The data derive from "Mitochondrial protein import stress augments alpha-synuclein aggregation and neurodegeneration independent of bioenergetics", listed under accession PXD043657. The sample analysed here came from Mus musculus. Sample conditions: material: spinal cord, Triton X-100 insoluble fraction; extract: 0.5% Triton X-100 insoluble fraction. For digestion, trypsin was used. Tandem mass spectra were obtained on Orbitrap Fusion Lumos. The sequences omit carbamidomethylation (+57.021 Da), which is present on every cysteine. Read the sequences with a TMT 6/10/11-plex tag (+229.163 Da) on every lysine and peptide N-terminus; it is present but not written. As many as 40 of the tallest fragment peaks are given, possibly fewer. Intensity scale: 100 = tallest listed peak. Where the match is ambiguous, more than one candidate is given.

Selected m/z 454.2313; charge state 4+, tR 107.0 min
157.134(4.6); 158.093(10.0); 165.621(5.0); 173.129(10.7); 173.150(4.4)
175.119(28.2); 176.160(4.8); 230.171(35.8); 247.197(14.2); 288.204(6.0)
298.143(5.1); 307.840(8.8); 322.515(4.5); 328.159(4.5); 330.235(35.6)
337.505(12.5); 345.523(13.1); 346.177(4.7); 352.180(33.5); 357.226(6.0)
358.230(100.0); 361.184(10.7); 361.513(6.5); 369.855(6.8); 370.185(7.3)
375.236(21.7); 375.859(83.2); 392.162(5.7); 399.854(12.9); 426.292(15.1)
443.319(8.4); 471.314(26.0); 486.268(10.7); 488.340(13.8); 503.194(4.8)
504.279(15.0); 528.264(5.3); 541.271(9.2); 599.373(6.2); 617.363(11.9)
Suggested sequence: QLQALTCDLESLR + a calcium ion in place of two protons (+37.947 Da) (site open)
Confidence: 0.90
Source protein: Glial fibrillary acidic protein (Gfap, P03995) | Residues: 285-297
Ions assigned: 175.119 = y1, 288.204 = y2, 375.236 = y3, 504.279 = y4, 617.363 = y5, 358.230 = b1, 471.314 = b2, 599.373 = b3, 158.093 = y1-NH3, 357.226 = y3-H2O, 486.268 = y4-H2O, 330.235 = a1, 443.319 = a2, 230.171 = cleaved tag